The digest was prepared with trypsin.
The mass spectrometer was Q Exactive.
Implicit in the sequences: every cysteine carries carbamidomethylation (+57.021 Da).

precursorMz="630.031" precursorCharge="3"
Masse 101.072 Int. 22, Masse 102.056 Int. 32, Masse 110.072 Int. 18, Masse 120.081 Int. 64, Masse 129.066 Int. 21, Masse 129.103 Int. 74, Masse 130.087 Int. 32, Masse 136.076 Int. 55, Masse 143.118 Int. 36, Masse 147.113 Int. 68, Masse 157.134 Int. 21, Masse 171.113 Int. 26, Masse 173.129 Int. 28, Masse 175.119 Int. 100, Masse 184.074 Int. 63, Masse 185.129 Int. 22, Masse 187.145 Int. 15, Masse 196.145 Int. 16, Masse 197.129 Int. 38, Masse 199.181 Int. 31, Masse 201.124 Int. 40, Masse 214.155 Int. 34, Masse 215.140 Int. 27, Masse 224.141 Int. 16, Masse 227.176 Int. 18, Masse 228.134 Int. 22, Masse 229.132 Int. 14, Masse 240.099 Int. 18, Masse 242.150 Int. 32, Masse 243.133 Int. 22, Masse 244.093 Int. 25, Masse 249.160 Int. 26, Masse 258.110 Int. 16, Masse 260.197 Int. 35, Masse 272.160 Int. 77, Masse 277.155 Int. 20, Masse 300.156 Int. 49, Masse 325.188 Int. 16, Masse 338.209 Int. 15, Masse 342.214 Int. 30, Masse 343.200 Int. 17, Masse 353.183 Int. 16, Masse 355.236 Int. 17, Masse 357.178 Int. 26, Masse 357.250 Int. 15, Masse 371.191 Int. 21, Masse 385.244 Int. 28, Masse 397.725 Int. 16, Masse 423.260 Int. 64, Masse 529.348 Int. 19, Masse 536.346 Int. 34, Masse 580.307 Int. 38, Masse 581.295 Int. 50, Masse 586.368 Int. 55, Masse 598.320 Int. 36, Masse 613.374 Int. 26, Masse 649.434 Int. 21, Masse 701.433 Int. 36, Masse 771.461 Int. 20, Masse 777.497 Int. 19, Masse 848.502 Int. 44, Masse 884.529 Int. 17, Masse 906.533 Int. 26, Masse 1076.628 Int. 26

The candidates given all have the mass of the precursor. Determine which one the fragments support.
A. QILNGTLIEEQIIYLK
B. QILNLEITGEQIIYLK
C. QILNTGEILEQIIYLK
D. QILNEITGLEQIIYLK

Best fit: D

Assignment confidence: firm, 99%
Explained peaks:
m/z 147.11: y1
m/z 260.20: y2
m/z 423.26: y3
m/z 536.35: y4
m/z 649.43: y5
m/z 777.50: y6
m/z 906.53: y7
m/z 1076.63: y9
m/z 242.15: b2
m/z 355.24: b3
m/z 598.32: b5
m/z 129.10: y1-H2O
m/z 130.09: y1-NH3
m/z 224.14: b2-H2O
m/z 338.21: b3-NH3
m/z 580.31: b5-H2O
m/z 581.30: b5-NH3
m/z 101.07: a1
m/z 214.16: a2
m/z 272.16: internal ITG
m/z 300.16: internal GLE
m/z 353.18: internal LEQ-H2O
m/z 357.18: internal LNE
m/z 371.19: internal LEQ
m/z 385.24: internal ITGL
m/z 102.06: immonium E
m/z 136.08: immonium Y